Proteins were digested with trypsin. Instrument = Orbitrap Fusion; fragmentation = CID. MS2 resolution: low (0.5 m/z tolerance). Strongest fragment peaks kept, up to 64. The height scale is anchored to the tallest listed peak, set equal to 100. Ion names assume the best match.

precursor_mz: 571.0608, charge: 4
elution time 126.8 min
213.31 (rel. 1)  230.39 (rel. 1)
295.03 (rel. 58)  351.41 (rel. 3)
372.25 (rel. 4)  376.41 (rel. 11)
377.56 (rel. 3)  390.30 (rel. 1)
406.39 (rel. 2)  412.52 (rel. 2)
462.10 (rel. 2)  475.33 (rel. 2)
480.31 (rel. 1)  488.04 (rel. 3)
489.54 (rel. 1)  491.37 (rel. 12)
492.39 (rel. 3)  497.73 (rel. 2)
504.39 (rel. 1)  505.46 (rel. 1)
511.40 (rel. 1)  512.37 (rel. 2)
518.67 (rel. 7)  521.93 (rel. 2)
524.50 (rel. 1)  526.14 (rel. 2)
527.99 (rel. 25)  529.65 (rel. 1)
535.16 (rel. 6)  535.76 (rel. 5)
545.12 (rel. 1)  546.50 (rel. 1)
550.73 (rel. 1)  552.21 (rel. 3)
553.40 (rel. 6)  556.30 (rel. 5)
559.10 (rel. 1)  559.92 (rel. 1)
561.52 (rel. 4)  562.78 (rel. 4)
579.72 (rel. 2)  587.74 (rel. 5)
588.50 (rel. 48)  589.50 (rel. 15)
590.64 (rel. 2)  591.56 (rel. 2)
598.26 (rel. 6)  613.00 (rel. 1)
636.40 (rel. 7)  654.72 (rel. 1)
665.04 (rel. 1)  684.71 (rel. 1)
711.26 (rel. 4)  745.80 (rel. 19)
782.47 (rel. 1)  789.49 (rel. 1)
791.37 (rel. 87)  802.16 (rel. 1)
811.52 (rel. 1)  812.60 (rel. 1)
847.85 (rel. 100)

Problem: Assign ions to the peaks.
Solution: y3²⁺ at 295.03 | y4²⁺ at 351.41 | y1 at 376.41 | y1+i at 377.56 | b8²⁺ at 488.04 | y2 at 491.37 | y2+i at 492.39 | b13³⁺ at 527.99 | y3 at 588.50 | y3+i at 589.50 | b12²⁺ at 711.26 | b13²⁺ at 791.37 | b14²⁺ at 847.85

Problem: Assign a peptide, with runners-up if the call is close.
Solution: RPIELSDYIHPVC[Carbamidomethyl]LPDK[TMT6plex]
Confidence in the match: almost certain
Could also be: none in contention

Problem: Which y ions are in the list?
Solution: y1, y2, y3 and y4.